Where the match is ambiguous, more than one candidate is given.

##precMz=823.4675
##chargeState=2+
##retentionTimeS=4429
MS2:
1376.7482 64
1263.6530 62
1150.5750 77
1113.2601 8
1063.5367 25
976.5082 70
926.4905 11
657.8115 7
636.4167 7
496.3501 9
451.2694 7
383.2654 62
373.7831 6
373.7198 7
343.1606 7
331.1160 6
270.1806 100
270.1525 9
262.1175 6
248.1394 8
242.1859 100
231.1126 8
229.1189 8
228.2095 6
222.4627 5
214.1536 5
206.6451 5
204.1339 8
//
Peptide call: [Carbamidomethyl]-VLLLSSPGLEELYR [0.35]
Measured neutral mass: 1644.920 Da
Ions assigned: a2 242.1859 | b2 270.1806 | b3 383.2654 | y3 451.2694 | b4 496.3501 | y8 976.5082 | y9 1063.5367 | y10 1150.5750 | y11 1263.6530 | y12 1376.7482

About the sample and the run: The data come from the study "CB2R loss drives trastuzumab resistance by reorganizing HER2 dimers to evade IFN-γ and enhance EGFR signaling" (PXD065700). Sample origin: Homo sapiens. Recorded for this sample: strain: HEK293T; material: cells; genotype: wild type. The protease used was trypsin. The fragmentation method was HCD, and the measurements were made on Q Exactive.